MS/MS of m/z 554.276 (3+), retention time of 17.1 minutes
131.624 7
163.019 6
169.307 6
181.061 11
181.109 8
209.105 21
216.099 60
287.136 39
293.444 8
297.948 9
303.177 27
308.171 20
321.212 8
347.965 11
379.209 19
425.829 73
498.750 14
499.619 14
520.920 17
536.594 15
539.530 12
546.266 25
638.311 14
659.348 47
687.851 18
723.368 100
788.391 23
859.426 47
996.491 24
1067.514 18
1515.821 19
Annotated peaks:
y14++ 723.368
b2 216.099
y8 859.426
y6 659.348
b3 287.136
y3 303.177
y5 546.266
y9 996.491
y7 788.391
internal HA 209.105
internal AVH 308.171
internal AVHA 379.209
y10 1067.514
y13++ 687.851
y12++ 638.311
y9++ 498.750
internal HA-CO 181.109
Leading candidate: SQAVHAAHAEINEAGR (very high)
PTMs: none; Calculated monoisotopic mass: 1659.8077 Da; Share of listed intensity explained: 71%; Backbone bonds with an ion: 10 of 15; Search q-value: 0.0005; Observed mass: 1659.806 Da; Residues whose order the peaks leave open: S1-Q2, H5-A6, N12-E13, A14-R16

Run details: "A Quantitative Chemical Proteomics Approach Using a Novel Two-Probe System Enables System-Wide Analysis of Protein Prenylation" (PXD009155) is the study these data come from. Organisms in this study: Homo sapiens and Mus musculus. Protease for the digest: trypsin. The data come from Q Exactive.